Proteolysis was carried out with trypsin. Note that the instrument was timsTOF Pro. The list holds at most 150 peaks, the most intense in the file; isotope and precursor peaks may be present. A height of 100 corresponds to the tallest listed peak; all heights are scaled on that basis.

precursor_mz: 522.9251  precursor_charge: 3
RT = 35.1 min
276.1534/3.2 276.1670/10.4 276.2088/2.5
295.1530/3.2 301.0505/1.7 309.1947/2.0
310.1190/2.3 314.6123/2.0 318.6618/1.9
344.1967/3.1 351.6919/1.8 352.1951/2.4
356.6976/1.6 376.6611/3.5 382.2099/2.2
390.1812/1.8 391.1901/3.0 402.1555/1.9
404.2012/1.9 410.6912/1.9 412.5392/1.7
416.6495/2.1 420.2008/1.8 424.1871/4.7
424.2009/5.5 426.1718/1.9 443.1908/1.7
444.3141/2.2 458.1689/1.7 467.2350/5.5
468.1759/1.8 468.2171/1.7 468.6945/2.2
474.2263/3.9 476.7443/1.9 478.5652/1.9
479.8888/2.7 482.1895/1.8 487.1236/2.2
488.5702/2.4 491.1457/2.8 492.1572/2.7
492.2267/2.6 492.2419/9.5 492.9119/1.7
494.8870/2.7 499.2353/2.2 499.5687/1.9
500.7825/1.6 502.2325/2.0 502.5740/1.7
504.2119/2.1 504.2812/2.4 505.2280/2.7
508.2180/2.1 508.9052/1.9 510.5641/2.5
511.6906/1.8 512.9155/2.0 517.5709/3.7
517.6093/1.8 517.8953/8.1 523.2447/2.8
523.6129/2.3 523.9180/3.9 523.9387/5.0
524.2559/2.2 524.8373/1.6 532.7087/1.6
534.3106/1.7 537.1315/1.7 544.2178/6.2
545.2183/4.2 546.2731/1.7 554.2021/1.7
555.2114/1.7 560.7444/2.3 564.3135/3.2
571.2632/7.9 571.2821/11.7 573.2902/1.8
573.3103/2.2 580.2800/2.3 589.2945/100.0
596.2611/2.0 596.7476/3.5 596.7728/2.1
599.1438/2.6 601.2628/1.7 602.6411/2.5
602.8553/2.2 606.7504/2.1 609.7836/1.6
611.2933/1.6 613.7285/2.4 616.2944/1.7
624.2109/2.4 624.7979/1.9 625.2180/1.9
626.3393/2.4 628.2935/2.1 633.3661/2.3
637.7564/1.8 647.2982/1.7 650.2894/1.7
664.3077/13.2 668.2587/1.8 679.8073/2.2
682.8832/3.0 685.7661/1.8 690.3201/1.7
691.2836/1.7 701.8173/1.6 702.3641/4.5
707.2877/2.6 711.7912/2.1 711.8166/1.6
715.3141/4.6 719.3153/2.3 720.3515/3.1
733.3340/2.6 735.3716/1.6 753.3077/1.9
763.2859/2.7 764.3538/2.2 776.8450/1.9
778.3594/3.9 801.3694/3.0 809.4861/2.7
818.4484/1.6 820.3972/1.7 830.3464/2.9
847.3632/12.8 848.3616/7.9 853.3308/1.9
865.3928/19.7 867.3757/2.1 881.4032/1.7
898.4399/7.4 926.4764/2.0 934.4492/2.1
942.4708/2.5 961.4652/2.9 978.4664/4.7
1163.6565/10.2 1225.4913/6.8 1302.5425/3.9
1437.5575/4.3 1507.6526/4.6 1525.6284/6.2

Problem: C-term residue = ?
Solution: Arginine, symbol R.

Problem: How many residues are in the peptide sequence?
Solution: Length: 13 residues.

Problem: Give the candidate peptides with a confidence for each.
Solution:
- LKDFC(cam)NSLPTDTR: 99%

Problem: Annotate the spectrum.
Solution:
y(2)	276.1670
y(3)	391.1901
y(4)	492.2419
y(5)	589.2945
y(5)++	295.1530
y(6)	702.3641
y(6)++	351.6919
b(4)	504.2812
b(5)	664.3077
b(6)	778.3594
b(7)	865.3928
b(8)	978.4664
y(4)-H2O	474.2263
y(5)-H2O	571.2821
y(10)-H2O++	596.7728
b(5)-NH3	647.2982
b(7)-H2O	847.3632
b(7)-H2O++	424.1871
b(10)-NH3++	580.2800
b(7)-H2O iso1	848.3616

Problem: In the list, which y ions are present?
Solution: y2, y3, y4, y5 and y6.

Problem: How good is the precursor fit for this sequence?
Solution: Computed m/z 522.9242, giving +1.7 ppm error.

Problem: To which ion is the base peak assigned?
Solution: m/z: 589.2945 | Ion: y(5) | Description: the last 5 residues (PTDTR), charge 1+

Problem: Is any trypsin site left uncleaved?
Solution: 1, located after K2.